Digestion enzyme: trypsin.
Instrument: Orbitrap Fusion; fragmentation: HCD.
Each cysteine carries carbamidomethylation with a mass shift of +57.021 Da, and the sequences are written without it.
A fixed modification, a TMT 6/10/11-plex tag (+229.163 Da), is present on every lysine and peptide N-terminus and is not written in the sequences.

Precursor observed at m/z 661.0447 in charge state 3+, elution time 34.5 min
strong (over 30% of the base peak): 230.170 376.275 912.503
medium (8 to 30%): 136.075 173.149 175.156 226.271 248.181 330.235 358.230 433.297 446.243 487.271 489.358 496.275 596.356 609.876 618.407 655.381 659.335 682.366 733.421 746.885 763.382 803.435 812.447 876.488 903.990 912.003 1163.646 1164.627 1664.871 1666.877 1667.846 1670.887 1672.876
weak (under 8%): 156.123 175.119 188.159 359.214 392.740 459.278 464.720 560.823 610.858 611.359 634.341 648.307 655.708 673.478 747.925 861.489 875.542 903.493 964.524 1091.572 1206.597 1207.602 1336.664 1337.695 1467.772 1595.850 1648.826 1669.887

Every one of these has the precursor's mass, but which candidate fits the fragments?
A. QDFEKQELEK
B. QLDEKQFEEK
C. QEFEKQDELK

The answer is QEFEKQDELK, option C.

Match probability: 0.99
Fragment annotation:
230.17: intact tag
330.24: a1
358.23: b1
376.28: y1
459.28: a2
487.27: b2
489.36: y2
560.82: b5^2
609.88: y6^2
618.41: y3
634.34: b3
682.37: b7^2
733.42: y4
746.89: b8^2
747.93: y8^2
763.38: b4
803.44: b9^2
812.45: y9^2
861.49: y5